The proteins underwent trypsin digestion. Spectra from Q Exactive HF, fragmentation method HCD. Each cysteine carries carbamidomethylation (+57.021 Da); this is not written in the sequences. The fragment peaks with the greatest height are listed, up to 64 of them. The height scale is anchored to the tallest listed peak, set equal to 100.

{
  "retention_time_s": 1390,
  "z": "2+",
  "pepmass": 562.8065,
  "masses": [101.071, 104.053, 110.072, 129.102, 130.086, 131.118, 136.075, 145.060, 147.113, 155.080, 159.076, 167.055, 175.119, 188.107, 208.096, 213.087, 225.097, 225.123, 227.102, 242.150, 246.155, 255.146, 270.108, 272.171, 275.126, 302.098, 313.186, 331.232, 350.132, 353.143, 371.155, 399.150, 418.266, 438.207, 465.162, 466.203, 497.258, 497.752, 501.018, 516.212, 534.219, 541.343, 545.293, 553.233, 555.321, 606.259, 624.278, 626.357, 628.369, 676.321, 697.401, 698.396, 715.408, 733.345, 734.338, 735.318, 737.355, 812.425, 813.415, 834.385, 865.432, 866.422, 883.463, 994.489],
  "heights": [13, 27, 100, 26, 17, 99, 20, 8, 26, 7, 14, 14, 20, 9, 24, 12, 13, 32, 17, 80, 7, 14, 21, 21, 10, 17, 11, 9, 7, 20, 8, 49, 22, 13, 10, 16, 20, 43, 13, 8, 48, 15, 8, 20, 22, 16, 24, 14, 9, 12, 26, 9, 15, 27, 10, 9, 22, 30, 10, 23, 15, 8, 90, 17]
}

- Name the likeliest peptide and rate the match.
  LQADAAHSALK, 99%

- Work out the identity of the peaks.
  {"immonium Q": 101.071, "immonium H": 110.072, "y1-H2O": 129.102, "y1-NH3": 130.086, "y1": 147.113, "internal SA": 159.076, "internal HS": 225.097, "b2-NH3": 225.123, "b2": 242.150, "b3": 313.186, "y3": 331.232, "y4": 418.266, "y10-H2O++": 497.258, "y10-NH3++": 497.752, "y5": 555.321, "y6": 626.357, "y7": 697.401, "y8": 812.425, "y9-NH3": 866.422, "y9": 883.463, "y10-NH3": 994.489}

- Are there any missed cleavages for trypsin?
  No missed cleavages.

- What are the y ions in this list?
  y1, y3, y4, y5, y6, y7, y8 and y9.